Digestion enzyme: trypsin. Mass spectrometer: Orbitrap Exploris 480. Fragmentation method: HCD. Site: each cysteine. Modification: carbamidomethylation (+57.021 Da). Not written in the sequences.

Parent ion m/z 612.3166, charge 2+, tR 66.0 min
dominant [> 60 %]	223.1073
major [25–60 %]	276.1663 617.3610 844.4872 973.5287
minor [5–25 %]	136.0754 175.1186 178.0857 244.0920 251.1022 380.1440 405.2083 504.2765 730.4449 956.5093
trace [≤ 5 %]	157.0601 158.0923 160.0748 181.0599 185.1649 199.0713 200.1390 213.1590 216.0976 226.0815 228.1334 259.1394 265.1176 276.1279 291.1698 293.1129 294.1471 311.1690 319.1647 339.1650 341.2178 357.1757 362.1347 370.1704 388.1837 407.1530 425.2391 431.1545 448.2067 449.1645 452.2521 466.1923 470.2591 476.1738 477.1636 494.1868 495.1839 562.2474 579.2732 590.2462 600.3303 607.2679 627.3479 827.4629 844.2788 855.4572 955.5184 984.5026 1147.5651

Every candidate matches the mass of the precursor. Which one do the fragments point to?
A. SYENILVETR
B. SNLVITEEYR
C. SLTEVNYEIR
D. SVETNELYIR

(A)

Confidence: very high
Peaks accounted for: 175.1186 -> y1; 276.1663 -> y2; 405.2083 -> y3; 504.2765 -> y4; 617.3610 -> y5; 730.4449 -> y6; 844.4872 -> y7; 973.5287 -> y8; 251.1022 -> b2; 380.1440 -> b3; 494.1868 -> b4; 607.2679 -> b5; 158.0923 -> y1-NH3; 259.1394 -> y2-NH3; 388.1837 -> y3-NH3; 600.3303 -> y5-NH3; 827.4629 -> y7-NH3; 955.5184 -> y8-H2O; 956.5093 -> y8-NH3; 362.1347 -> b3-H2O; 476.1738 -> b4-H2O; 477.1636 -> b4-NH3; 590.2462 -> b5-NH3; 223.1073 -> a2; 466.1923 -> a4; 579.2732 -> a5; 185.1649 -> internal-LV-CO; 200.1390 -> internal-NI-CO; 213.1590 -> internal-LV; 216.0976 -> internal-EN-CO; 226.0815 -> internal-EN-H2O; 228.1334 -> internal-NI; 244.0920 -> internal-EN; 265.1176 -> internal-YE-CO; 293.1129 -> internal-YE; 339.1650 -> internal-ENI-H2O; 341.2178 -> internal-NIL; 357.1757 -> internal-ENI; 407.1530 -> internal-YEN; 470.2591 -> internal-ENIL; 136.0754 -> imm Y